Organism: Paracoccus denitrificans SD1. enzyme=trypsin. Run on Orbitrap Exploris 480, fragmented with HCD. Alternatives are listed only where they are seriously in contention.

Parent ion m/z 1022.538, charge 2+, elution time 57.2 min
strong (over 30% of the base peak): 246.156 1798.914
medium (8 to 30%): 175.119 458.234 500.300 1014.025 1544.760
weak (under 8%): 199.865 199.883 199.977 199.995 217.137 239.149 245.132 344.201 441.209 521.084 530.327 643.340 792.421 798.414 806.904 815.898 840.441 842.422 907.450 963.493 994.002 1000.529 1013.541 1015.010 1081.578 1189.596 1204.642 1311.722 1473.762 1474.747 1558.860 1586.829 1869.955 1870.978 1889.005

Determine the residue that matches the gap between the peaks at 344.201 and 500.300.
The residue matching the gap of 156.099 is arginine (R), residue mass 156.101.

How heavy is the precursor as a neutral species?
First m/z − 1.00728, then × 2: 2043.061 Da.

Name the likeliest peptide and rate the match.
{"IMVRPNELQTQYLPDAR": "firm"}

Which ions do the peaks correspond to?
175.12 (y1+); 217.14 (a2+); 245.13 (b2+); 246.16 (y2+); 344.20 (b3+); 441.21 (y4-NH3+); 458.23 (y4+); 500.30 (b4+); 840.44 (b7+); 842.42 (y14-NH3++); 963.49 (y8+); 1013.54 (precursor-H2O++); 1014.03 (precursor-NH3++); 1081.58 (b9+); 1204.64 (y10+); 1473.76 (b12+); 1544.76 (y13+); 1586.83 (b13+); 1798.91 (b15+); 1869.96 (b16+)

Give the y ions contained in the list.
y1, y2, y4, y8, y10 and y13.